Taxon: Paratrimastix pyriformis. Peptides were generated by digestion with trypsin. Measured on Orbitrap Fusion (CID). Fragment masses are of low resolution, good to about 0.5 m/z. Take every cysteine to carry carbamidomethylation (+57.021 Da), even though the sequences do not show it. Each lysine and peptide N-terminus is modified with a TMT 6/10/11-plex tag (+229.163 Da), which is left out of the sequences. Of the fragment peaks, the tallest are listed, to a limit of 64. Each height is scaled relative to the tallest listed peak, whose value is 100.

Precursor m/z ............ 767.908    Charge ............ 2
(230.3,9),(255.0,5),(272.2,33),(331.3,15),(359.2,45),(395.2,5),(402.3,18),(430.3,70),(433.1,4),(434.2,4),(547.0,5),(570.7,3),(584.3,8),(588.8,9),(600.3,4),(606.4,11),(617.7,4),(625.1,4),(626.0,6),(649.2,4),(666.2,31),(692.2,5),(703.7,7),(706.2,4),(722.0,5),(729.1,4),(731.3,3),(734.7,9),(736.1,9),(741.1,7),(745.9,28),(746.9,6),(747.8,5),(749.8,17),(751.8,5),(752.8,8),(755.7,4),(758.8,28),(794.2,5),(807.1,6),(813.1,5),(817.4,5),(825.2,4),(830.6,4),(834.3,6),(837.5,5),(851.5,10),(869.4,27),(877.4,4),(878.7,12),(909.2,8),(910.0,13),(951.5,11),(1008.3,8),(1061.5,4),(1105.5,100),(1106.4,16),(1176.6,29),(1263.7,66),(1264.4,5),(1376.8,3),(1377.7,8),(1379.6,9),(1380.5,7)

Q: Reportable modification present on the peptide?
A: No.

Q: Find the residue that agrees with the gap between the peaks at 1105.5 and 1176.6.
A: The match is alanine (A): gap 71.1, residue mass 71.0.

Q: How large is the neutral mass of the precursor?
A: Taking the proton mass 1.00728 off the m/z and then multiplying by 2 gives 1533.801 Da.

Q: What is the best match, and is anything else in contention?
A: EAPGPSTPPAEPR (99%)

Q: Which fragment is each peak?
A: 255.0 -> y2-NH3; 272.2 -> y2; 331.3 -> a1; 359.2 -> b1; 402.3 -> a2; 430.3 -> b2; 584.3 -> b4; 588.8 -> y12(2+); 666.2 -> y6; 758.8 -> precursor-H2O(2+); 851.5 -> b7-H2O; 869.4 -> b7; 951.5 -> y9; 1008.3 -> y10; 1105.5 -> y11; 1106.4 -> y11 isotope; 1176.6 -> y12; 1263.7 -> b11